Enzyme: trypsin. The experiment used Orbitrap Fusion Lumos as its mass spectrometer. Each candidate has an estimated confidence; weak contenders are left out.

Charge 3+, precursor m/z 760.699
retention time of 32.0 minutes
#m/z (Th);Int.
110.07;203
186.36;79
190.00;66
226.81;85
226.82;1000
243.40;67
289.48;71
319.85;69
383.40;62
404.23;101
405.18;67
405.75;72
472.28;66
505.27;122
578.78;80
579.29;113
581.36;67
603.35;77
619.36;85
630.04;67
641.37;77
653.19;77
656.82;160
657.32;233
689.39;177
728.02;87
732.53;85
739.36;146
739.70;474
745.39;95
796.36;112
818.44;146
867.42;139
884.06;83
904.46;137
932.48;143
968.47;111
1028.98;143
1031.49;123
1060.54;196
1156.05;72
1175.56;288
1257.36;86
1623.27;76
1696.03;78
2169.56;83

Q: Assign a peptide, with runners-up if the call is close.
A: [+304.2071]-M[+15.9949]NTEATHDQNEALTTGAR
Confidence in the match: 99%

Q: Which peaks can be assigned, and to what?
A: y4 (404.23), y5 (505.27), y7 (689.39), y8 (818.44), y9 (932.48), y10 (1060.54), y11 (1175.56), y12^2 (656.82), b5 (867.42), b6 (968.47), y11-H2O^2 (579.29), precursor-CH4SO^3 (739.36), imm H (110.07), y12^2 M+1 (657.32)

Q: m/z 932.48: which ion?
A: m/z 932.48 is assigned as y9, that is, the last 9 residues (NEALTTGAR), charge 1+.